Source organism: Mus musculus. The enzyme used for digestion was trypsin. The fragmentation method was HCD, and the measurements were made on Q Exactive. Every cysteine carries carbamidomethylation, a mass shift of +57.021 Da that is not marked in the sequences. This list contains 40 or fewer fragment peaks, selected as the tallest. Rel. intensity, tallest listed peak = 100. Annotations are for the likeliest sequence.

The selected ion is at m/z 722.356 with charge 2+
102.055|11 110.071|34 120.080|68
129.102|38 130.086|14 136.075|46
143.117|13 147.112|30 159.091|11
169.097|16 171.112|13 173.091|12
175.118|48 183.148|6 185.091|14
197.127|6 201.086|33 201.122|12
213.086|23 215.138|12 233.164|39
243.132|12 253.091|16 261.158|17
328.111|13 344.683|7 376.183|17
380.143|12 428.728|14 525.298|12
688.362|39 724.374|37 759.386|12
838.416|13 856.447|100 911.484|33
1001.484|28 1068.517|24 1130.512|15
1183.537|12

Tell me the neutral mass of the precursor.
1442.697 Da, calculated as (m/z − 1.00728) × 2.

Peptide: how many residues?
It has 13 residues.

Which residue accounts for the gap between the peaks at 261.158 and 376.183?
The difference is 115.025, which corresponds to aspartate (D), residue mass 115.027.

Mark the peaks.
175.12: y1 +R; 688.36: y6; 344.68: y6 2+; 759.39: y7 +A; 856.45: y8 +P; 428.73: y8 2+; 1068.52: y10 +PD; 1183.54: y11 +D; 261.16: b2 +FL; 376.18: b3 +D; 233.16: a2; 169.10: PA internal; 185.09: PS internal; 197.13: TL-H2O internal; 213.09: DP internal; 215.14: TL internal; 328.11: DPD internal; 120.08: Imm-F

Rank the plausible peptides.
  FLDPDPAPSTLDR	99%

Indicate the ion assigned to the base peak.
The signal at m/z 856.447 is annotated y8: the last 8 residues (PAPSTLDR), charge 1+.

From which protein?
NAC-alpha domain-containing protein 1 (Nacad, Q5SWP3), residues 1141 to 1153.

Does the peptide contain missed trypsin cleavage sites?
Missed cleavages: none.

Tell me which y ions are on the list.
y1, y6, y7, y8, y10 and y11.